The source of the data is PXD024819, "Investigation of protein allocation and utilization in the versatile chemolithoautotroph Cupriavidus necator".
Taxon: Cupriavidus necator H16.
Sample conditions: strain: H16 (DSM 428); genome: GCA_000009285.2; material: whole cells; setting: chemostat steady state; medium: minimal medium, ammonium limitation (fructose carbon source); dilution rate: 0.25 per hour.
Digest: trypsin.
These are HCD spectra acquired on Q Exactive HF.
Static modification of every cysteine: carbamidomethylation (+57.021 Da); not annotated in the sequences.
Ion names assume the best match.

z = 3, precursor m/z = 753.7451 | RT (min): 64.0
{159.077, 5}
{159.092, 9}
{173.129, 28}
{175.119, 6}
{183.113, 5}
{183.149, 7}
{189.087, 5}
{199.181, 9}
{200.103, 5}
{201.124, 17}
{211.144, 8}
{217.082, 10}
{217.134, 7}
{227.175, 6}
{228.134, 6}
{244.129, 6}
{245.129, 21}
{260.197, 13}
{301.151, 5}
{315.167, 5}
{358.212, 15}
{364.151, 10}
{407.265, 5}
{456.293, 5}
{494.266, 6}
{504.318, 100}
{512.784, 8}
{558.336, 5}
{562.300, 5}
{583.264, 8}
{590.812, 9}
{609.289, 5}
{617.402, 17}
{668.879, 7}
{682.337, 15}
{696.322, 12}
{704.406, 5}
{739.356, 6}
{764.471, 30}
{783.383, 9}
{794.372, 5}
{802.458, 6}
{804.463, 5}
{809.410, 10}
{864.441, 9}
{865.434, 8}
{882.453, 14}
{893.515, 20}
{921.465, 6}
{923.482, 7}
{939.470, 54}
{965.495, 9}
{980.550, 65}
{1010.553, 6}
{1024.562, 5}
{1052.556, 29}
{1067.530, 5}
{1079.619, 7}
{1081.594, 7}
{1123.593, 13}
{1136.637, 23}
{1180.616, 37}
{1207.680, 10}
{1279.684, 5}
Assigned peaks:
mz,ion
173.129,a2
183.113,b2-H2O
183.149,int(LP-CO)
189.087,int(SE-CO)
201.124,b2
211.144,int(LP)
217.082,int(SE)
217.134,int(PF-CO)
228.134,int(AGV)
244.129,int(GVS)
245.129,int(PF)
260.197,y2
315.167,int(AGVS)
358.212,int(FLP)
364.151,int(SEF)
407.265,y3
504.318,y4
562.300,b12^2
583.264,b6
590.812,b13^2
617.402,y5
682.337,b7
764.471,y6
783.383,b8
864.441,b9-H2O
882.453,b9
893.515,y7
921.465,b10-H2O
939.470,b10
980.550,y8
1024.562,a11
1052.556,b11
1079.619,y9
1123.593,b12
1136.637,y10
1180.616,b13
1207.680,y11
1279.684,b14
Sequence: SIMGGHVTVGIAGVSEFLPFIK (confidence 99%)
Theoretical neutral mass: 2258.2133 Da | Intensity explained: 79% | Species: Cupriavidus necator | Residues the ladder does not order: S1-I2, M3-H6, I21-K22